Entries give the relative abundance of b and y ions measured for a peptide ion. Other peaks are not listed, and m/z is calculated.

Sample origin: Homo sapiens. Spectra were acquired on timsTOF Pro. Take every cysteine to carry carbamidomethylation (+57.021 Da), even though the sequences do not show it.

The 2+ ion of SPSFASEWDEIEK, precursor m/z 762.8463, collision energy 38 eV
	272.124	100 b3
	419.193	41 b4
	490.230	42 b5
	518.282	57 y4
	706.304	70 b7
	819.388	44 y6
	948.431	41 y7
	1007.411	34 b9
	1035.463	37 y8
	1106.500	8 y9
	1249.537	41 b11
	1253.568	26 y10
	1340.600	29 y11

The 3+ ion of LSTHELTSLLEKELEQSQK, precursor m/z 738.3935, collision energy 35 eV
	568.273	63 b5
	616.330	81 y10 2+
	619.305	56 y5
	681.357	52 b6
	716.388	73 y12 2+
	732.389	52 y6
	741.396	90 b13 2+
	797.938	65 b14 2+
	861.431	54 y7
	869.436	57 b8
	887.975	47 y15 2+
	982.520	58 b9
	989.526	100 y8
	1118.569	59 y9
	1231.653	97 y10

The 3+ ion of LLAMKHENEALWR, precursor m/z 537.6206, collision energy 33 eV
	474.282	67 y3
	527.757	100 y8 2+
	545.319	96 y4
	591.804	73 y9 2+
	674.362	64 y5
	692.843	85 y11 2+
	694.407	48 b6
	788.405	58 y6
	917.448	99 y7
	1054.506	54 y8
	1182.601	70 y9

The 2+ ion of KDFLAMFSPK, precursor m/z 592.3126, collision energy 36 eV
	244.166	63 y2
	331.198	63 y3
	391.198	49 b3
	504.282	32 b4
	575.319	37 b5
	609.307	65 y5
	680.344	100 y6
	706.359	69 b6
	793.428	57 y7
	853.428	32 b7
	940.460	19 b8
	940.496	64 y8
	1055.523	63 y9

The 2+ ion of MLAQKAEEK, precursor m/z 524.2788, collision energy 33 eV
	245.132	29 b2
	316.169	18 b3
	643.360	20 b6
	732.389	42 y6
	772.402	12 b7
	803.426	100 y7
	916.510	29 y8

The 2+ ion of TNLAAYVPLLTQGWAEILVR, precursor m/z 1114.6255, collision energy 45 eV
	400.219	76 b4
	471.256	100 b5
	634.320	65 b6
	733.388	79 b7
	943.536	65 y8
	1071.595	95 y9
	1157.656	52 b11
	1495.863	59 y13

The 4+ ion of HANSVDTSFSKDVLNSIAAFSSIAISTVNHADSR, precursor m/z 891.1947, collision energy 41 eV
	262.151	100 y2
	585.274	40 y5
	585.797	85 y11 2+
	645.291	50 b12 2+
	694.826	64 b13 2+
	699.317	48 y6
	725.321	43 b7
	729.371	63 y14 2+
	751.368	60 b14 2+
	798.385	12 y7
	851.905	93 b16 2+
	899.433	40 y8
	959.422	39 b9
	974.000	48 y19 2+
	979.484	14 b19 2+
	986.465	41 y9
	1031.022	55 y20 2+
	1053.019	31 b20 2+
	1099.549	49 y10
	1170.586	37 y11
	1419.225	5 y27 2+

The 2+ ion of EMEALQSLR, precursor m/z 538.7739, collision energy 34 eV
	375.235	31 y3
	390.133	45 b3
	503.294	100 y4
	616.378	41 y5
	902.429	41 b8

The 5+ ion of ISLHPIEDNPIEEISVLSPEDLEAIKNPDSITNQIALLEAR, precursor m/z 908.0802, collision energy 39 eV
	457.277	43 y8 2+
	488.283	28 y4
	510.261	51 b9 2+
	514.298	38 y9 2+
	558.788	38 b10 2+
	601.367	60 y5
	615.330	37 b11 2+
	672.404	100 y6
	679.851	28 b12 2+
	744.372	37 b13 2+
	770.920	32 y14 2+
	785.488	28 y7
	790.446	23 b7
	844.430	37 b15 2+
	893.965	22 b16 2+
	905.473	24 b8
	913.547	35 y8
	950.507	13 b17 2+
	984.050	39 y18 2+
	1019.516	31 b9
	1027.589	20 y9
	1128.637	45 y10
	1275.674	22 y23 2+
	1319.190	43 y24 2+
	1358.695	8 b12

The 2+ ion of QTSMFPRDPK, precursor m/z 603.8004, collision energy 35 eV
	244.166	60 y2
	612.346	70 y5
	759.415	25 y6
	848.408	52 b7
	890.455	63 y7
	963.435	100 b8
	977.487	54 y8